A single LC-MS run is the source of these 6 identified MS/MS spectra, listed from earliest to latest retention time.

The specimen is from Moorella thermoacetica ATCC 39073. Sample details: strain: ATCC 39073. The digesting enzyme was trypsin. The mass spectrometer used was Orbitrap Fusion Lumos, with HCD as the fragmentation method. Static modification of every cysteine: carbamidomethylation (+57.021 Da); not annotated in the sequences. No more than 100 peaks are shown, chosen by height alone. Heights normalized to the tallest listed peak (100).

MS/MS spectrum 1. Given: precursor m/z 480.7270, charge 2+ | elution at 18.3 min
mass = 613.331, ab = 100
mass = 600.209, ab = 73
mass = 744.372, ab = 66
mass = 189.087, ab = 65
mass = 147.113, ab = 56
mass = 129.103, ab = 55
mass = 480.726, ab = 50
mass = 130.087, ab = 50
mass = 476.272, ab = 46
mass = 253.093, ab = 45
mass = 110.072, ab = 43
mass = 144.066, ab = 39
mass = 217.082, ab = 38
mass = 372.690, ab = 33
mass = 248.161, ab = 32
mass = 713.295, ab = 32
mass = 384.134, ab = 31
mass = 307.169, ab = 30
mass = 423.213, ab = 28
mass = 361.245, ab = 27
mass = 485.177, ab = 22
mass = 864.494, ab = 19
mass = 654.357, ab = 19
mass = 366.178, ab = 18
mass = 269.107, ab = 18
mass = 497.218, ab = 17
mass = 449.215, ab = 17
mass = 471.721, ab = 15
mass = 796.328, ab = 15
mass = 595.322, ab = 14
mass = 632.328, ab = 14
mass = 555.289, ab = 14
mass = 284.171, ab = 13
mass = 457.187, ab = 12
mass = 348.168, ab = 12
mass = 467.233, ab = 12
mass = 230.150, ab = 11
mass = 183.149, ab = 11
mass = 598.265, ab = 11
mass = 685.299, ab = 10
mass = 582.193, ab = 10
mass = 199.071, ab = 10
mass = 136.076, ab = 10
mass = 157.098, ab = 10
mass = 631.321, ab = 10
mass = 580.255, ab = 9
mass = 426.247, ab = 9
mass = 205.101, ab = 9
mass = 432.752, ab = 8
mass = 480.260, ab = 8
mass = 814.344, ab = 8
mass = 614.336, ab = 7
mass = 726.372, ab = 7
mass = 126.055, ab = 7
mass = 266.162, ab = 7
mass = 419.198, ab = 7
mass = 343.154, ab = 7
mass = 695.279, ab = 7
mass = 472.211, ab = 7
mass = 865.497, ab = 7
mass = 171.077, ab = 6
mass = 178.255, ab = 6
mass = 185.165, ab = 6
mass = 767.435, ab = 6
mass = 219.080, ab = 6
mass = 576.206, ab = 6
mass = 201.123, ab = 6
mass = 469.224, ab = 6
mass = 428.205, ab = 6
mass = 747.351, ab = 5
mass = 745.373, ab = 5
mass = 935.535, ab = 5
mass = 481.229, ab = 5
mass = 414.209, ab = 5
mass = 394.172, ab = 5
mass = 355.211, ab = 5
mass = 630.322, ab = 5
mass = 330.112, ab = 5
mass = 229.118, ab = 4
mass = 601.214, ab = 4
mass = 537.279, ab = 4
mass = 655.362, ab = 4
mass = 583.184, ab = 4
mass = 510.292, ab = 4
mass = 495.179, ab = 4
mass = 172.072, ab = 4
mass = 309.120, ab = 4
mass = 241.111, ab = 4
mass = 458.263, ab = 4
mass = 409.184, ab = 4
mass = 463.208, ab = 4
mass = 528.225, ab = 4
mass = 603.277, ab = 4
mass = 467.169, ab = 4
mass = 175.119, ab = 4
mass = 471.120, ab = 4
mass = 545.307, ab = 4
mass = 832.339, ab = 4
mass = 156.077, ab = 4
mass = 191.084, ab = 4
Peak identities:
ion	m/z
y1	147.113
y2	248.161
y3	361.245
y4	476.272
y5	613.331
y5++	307.169
y6	744.372
y6++	372.690
y7++	423.213
b2	217.082
b4	485.177
b5	600.209
b6	713.295
b7	814.344
y1-H2O	129.103
y1-NH3	130.087
y2-H2O	230.150
y4-H2O	458.263
y5-H2O	595.322
y7-H2O++	414.209
b2-H2O	199.071
b3-H2O	330.112
b4-H2O	467.169
b5-H2O	582.193
b6-H2O	695.279
b7-H2O	796.328
a2	189.087
a4	457.187
a6	685.299
precursor-H2O++	471.721
precursor-NH3++	472.211
precursor++	480.726
int. DL-CO	201.123
int. DL	229.118
int. MH-CO	241.111
int. HD	253.093
int. MH	269.107
int. HDL	366.178
int. MHD	384.134
int. MHDL	497.218
imm(H)	110.072
precursor++ isotope	481.229
b5 isotope	601.214
y5 isotope	614.336
y6 isotope	745.373
Proposed sequence: DTMHDLTK (secure)
Chemical formula: C39H65N11O15S
Calculated monoisotopic mass: 959.4382 Da
Protein match: Xylulose kinase (xylB, Q2RGW8)
Residues: 499-506
Order taken from the database: none

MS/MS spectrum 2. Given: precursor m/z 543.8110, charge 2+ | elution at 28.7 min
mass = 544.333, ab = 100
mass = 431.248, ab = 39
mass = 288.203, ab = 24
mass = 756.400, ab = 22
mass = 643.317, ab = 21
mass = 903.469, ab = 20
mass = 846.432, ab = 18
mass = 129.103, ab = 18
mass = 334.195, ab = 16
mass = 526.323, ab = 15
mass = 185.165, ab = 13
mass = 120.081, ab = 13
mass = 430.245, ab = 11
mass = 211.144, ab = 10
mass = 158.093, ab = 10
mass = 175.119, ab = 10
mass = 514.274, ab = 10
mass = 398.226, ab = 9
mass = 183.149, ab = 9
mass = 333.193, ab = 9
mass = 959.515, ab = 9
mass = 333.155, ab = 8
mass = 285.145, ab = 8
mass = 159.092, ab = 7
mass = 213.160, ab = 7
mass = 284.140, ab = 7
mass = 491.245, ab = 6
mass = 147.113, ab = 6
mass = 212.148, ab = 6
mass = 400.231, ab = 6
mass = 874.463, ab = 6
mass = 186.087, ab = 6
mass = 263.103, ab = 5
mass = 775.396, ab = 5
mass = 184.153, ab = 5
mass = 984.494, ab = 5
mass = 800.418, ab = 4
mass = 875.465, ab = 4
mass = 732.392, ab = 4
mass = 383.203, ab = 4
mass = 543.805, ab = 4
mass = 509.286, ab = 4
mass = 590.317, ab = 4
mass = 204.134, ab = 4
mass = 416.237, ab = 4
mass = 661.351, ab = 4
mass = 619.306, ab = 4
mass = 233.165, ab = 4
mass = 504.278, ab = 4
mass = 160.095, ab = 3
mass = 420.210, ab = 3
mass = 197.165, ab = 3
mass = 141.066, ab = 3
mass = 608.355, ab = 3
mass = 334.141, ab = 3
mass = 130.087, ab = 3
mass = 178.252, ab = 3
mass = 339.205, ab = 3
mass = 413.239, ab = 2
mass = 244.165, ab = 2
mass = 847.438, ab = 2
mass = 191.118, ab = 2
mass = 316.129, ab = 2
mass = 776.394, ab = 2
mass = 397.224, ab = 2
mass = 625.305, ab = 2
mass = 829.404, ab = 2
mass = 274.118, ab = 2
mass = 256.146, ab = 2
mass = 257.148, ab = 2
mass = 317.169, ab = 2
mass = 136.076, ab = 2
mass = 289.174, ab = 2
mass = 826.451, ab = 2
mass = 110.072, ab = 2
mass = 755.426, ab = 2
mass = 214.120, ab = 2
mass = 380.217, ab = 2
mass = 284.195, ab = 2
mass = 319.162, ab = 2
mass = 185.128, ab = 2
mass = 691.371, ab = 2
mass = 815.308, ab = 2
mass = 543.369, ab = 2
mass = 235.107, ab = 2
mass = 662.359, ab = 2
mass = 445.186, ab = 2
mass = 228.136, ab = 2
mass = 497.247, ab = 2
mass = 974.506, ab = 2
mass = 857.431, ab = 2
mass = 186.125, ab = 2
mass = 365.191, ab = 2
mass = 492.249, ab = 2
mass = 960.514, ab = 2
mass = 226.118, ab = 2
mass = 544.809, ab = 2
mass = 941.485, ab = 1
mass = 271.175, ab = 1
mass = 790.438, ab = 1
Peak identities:
ion	m/z
y1	147.113
y2	204.134
y3	319.162
y4	420.210
y5	491.245
y6	590.317
y7	661.351
y8	775.396
y9	874.463
b2	213.160
y1-H2O	129.103
y1-NH3	130.087
y2-H2O	186.125
y9-NH3	857.431
a2	185.165
y5 isotope	492.249
y7 isotope	662.359
y8 isotope	776.394
y9 isotope	875.465
Proposed sequence: LVVNAVATDGK (probable)
Chemical formula: C47H83N13O16
Calculated monoisotopic mass: 1085.6081 Da
Order taken from the database: L1-V2
Looks chimeric with: NAFIENPQR, charge 2, m/z 544.78; its peaks: y1 175.119, b2 186.087, b3 333.155, y3 400.231, y4 514.274, y5 643.317, y6 756.400, y7 903.469, y8 974.506

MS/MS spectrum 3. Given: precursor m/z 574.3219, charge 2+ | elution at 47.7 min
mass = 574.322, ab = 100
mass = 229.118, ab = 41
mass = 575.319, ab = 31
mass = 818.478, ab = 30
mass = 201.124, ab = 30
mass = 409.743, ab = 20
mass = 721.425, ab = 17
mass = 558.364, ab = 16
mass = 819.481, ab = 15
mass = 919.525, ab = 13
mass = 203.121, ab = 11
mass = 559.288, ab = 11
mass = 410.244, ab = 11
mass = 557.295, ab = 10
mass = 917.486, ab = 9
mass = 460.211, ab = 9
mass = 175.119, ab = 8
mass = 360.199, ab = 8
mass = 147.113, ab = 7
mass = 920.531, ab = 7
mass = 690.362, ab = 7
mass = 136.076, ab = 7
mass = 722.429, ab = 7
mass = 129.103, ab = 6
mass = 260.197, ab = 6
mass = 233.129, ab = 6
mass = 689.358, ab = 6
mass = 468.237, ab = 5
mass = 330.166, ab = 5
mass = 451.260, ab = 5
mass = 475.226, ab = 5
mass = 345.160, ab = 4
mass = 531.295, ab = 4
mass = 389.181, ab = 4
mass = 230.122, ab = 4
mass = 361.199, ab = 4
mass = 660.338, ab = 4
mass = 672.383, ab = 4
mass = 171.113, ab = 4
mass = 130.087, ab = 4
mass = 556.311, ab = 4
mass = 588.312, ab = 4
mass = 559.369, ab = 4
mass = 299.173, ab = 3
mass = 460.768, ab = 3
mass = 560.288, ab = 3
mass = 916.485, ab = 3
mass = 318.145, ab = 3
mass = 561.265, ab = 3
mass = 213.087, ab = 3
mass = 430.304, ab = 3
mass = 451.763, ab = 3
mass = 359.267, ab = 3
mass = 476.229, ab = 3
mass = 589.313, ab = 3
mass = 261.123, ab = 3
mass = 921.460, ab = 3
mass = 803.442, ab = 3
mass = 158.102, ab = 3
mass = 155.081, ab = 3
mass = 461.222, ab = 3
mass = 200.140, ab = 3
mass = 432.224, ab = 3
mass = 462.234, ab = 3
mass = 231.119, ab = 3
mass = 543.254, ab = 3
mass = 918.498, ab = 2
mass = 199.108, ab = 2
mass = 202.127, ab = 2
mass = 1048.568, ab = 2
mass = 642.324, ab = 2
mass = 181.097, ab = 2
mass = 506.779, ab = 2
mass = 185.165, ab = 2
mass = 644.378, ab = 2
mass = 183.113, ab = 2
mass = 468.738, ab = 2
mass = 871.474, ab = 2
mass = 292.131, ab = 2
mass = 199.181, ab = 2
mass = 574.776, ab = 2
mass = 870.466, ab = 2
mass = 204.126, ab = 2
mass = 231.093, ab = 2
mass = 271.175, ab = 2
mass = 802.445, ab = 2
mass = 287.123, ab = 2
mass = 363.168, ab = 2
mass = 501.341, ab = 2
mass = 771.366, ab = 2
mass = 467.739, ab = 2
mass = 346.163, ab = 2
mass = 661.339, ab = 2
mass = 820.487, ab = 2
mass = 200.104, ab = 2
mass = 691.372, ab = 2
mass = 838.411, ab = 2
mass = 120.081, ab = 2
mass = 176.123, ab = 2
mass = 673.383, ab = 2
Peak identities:
ion	m/z
y1	147.113
y2	260.197
y3	359.267
y4	430.304
y5	501.341
y6	558.364
y7	721.425
y8	818.478
y8++	409.743
y9	919.525
y10	1048.568
b2	229.118
b3	330.166
y1-H2O	129.103
y1-NH3	130.087
y9-H2O++	451.260
b8-H2O	771.366
a2	201.124
precursor++	574.322
int. AV	171.113
int. TP-H2O	181.097
int. TP	199.108
int. GAA	200.104
int. PY-CO	233.129
int. PY	261.123
int. YGA	292.131
int. GAAV	299.173
int. PYG	318.145
int. YGAA	363.168
int. PYGA	389.181
imm(Y)	136.076
a2 isotope	202.127
b2 isotope	230.122
y8++ isotope	410.244
y9-H2O++ isotope	451.763
y6 isotope	559.369
y7 isotope	722.429
y8 isotope	819.481
y8 2nd isotope	820.487
y9 isotope	920.531
Proposed sequence: VETPYGAAVLK (secure)
Chemical formula: C53H86N12O16
Calculated monoisotopic mass: 1146.6285 Da
Protein match: Probable 6-oxopurine nucleoside phosphorylase (Moth_0705, Q2RKL6)
Residues: 25-35
Order taken from the database: none
Looks chimeric with: MVNLTIDGQR, charge 2, m/z 573.80; its peaks: y1 175.119, b3 345.160, y3 360.199, y4 475.226, b5 559.288, y5 588.312, y6 689.358, y7 802.445, y8 916.485

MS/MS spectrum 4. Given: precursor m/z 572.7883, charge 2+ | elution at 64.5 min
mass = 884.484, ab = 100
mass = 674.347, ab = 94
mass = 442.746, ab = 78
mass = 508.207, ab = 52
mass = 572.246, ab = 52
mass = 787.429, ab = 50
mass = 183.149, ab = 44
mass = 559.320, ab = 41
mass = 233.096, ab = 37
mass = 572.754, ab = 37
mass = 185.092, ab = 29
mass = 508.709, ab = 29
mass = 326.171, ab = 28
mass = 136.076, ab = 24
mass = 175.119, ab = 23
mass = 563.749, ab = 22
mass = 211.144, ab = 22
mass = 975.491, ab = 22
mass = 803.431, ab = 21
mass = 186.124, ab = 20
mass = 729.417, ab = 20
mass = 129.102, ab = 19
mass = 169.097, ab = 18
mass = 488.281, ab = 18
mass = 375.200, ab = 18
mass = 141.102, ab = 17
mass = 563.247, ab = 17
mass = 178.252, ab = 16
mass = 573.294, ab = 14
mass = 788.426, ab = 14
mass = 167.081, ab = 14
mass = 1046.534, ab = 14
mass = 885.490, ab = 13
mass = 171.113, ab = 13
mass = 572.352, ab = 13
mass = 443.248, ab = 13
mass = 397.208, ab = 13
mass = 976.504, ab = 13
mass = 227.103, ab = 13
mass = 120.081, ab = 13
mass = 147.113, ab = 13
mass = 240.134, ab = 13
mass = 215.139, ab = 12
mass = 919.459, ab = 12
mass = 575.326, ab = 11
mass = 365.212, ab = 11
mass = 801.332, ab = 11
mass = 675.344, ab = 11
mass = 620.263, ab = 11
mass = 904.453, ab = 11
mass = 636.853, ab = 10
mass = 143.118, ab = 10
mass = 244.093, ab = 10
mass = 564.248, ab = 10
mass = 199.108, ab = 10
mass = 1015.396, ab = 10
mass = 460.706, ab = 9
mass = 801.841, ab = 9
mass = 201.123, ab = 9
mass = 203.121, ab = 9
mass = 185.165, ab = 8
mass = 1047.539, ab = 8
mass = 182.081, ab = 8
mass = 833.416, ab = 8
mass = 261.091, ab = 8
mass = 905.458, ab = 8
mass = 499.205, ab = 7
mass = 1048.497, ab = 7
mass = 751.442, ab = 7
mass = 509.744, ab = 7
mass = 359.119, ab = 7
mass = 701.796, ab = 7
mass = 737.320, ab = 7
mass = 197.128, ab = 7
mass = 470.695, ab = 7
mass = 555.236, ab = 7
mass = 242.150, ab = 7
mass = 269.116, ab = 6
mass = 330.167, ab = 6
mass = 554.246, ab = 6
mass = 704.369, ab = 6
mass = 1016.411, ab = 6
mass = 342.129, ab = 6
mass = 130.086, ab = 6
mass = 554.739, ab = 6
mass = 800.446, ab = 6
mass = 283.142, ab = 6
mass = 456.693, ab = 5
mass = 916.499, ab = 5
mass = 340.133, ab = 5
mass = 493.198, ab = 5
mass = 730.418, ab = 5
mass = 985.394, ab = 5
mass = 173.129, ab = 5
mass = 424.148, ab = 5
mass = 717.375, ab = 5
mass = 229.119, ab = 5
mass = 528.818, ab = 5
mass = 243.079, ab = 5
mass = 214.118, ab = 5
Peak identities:
ion	m/z
y1	175.119
y3	375.200
y4	488.281
y5	559.320
y6	674.347
y7	787.429
y8	884.484
y8++	442.746
b2	261.091
b2-H2O	243.079
b3-H2O	340.133
a2	233.096
int. PLD	326.171
int. PLDA	397.208
y8++ isotope	443.248
y7 isotope	788.426
y8 isotope	885.490
Proposed sequence: EMPLDAIAER (secure)
Chemical formula: C48H81N13O17S
Calculated monoisotopic mass: 1143.5594 Da
Order taken from the database: E1-M2, A8-E9

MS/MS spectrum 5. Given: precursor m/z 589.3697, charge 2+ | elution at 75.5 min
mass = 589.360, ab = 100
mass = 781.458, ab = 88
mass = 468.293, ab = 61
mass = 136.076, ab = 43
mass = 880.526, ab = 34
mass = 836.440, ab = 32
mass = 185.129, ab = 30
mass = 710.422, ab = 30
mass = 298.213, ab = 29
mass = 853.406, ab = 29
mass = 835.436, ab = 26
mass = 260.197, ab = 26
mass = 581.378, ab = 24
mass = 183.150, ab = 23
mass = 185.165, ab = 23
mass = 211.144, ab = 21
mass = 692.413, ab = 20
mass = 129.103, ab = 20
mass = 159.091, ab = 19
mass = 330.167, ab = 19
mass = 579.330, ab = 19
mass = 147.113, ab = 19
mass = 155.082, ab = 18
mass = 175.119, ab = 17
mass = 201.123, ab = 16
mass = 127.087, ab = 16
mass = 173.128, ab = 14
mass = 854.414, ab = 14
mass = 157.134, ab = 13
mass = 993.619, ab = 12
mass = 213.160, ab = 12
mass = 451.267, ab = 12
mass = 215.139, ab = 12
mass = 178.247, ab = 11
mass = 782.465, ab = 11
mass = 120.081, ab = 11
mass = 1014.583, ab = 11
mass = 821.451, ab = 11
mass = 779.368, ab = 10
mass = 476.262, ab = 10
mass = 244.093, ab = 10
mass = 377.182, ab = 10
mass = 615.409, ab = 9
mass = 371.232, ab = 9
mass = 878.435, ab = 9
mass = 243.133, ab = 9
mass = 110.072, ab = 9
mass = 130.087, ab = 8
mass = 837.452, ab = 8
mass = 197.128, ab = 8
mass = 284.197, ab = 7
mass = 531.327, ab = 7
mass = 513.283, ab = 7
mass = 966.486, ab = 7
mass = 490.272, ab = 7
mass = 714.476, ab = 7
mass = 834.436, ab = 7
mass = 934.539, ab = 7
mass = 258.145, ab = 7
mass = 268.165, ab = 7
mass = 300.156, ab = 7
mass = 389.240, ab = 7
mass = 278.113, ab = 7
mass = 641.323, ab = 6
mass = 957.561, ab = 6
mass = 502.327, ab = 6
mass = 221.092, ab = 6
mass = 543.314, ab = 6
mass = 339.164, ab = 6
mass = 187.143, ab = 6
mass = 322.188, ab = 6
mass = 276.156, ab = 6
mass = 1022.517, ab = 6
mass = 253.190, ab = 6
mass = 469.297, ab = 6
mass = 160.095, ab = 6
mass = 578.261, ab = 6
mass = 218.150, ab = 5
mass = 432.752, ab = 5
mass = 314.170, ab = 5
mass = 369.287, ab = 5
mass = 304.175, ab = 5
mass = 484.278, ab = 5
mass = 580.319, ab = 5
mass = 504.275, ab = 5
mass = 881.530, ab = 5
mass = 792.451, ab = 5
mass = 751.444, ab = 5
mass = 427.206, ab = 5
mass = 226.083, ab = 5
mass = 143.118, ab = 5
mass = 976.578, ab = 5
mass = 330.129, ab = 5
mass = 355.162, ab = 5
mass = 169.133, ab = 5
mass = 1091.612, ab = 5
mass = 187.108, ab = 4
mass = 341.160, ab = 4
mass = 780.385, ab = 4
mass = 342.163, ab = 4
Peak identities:
ion	m/z
y1	175.119
y4	468.293
y5	581.378
y6	710.422
y7	781.458
y8	880.526
y9	993.619
b2	185.129
b3	298.213
y4-NH3	451.267
y6-H2O	692.413
y9-NH3	976.578
a2	157.134
int. ALV	284.197
int. VAE	300.156
int. AEL	314.170
y4 isotope	469.297
y7 isotope	782.465
y8 isotope	881.530
Proposed sequence: LALVAELPPVR (secure)
Chemical formula: C55H96N14O14
Calculated monoisotopic mass: 1176.7230 Da
Order taken from the database: L1-A2, P8-V10

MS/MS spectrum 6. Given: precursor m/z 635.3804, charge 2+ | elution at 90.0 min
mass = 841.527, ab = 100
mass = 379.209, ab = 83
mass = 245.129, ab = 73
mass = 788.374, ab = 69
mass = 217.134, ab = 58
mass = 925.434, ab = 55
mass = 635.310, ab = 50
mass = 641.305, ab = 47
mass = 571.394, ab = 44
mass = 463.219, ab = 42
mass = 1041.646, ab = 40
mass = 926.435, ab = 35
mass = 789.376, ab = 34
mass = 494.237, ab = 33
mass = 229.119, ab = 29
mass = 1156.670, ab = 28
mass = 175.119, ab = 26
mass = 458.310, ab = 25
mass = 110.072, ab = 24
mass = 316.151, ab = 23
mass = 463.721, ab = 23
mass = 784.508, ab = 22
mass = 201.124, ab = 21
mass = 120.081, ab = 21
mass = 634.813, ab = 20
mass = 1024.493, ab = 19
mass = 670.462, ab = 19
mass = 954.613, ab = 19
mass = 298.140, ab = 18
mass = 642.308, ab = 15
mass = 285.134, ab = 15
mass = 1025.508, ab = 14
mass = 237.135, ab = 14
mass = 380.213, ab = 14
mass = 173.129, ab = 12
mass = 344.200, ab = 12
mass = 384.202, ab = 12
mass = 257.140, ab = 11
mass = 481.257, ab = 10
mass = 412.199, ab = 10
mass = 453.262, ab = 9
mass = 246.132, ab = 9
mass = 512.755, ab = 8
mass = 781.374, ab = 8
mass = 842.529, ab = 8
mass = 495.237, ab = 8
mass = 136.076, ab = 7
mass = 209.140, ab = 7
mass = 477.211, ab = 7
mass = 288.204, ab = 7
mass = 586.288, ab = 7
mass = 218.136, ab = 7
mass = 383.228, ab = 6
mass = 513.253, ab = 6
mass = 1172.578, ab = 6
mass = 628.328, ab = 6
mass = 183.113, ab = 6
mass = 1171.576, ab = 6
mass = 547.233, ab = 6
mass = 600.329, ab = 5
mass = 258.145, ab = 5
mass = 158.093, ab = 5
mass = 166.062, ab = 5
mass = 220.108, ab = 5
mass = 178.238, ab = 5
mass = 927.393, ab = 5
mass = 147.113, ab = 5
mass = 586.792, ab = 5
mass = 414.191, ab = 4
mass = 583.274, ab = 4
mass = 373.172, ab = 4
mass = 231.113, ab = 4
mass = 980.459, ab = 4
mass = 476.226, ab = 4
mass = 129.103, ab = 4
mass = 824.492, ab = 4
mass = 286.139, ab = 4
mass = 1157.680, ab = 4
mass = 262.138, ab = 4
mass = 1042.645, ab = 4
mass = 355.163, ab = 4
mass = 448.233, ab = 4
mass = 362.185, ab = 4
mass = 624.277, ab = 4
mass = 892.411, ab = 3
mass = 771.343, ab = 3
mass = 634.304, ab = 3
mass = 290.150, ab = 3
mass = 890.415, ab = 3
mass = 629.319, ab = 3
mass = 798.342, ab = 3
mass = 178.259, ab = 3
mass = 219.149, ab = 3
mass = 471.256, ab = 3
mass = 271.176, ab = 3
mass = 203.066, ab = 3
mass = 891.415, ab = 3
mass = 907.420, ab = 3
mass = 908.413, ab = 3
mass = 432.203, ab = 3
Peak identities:
ion	m/z
y1	175.119
y2	288.204
y4	458.310
y5	571.394
y6	670.462
y7	784.508
y8	841.527
y9	954.613
y10	1041.646
y11	1156.670
b2	229.119
b3	316.151
y1-NH3	158.093
y2-NH3	271.176
b3-H2O	298.140
b6-NH3	583.274
a2	201.124
int. SLG	258.145
int. DSLG	373.172
y8 isotope	842.529
y10 isotope	1042.645
y11 isotope	1157.680
Proposed sequence: IDSLGNVIGIIR (secure)
Chemical formula: C56H100N16O17
Calculated monoisotopic mass: 1268.7452 Da
Order taken from the database: G9-I10